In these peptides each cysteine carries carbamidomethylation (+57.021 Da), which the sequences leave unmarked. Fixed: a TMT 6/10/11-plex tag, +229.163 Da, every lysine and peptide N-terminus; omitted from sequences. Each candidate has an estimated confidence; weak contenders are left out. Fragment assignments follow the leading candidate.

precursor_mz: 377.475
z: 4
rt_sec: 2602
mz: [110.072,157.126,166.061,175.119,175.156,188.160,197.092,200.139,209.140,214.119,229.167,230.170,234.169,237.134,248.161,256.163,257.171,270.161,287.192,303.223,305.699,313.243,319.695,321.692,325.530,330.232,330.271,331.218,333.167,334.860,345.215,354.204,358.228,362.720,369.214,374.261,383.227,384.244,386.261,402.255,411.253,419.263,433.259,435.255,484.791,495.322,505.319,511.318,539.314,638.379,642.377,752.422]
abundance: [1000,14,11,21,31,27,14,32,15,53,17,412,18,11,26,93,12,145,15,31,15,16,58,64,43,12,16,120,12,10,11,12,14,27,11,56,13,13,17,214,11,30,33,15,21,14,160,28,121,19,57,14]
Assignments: 505.319: y(2), 642.377: y(3), 321.692: y(3)^2, 435.255: y(5)^2, 484.791: y(6)^2, 369.214: y(7)^3, 331.218: b(1), 402.255: b(2), 539.314: b(3), 270.161: b(3)^2, 638.379: b(4), 319.695: b(4)^2, 752.422: b(5), 433.259: b(6)^2, 334.860: b(7)^3, 384.244: b(2)-18, 303.223: a(1), 374.261: a(2), 511.318: a(3), 209.140: internal HV-28, 214.119: internal VN, 237.134: internal HV, 495.322: internal HK, 110.072: Imm-H, 230.170: whole tag
Possible peptides: {"TAHVNIHKE": 0.99}
Modified residues: only the fixed ones | Molecular formula: C61[13C]8H113N17[15N]2O18 | Calculated mass: 1505.8720 Da | Share of listed intensity explained: 82% | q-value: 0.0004

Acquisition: Taxon: Felis catus. Experimental condition: material: serum. Digestion was done with trypsin. MS instrument: Q Exactive.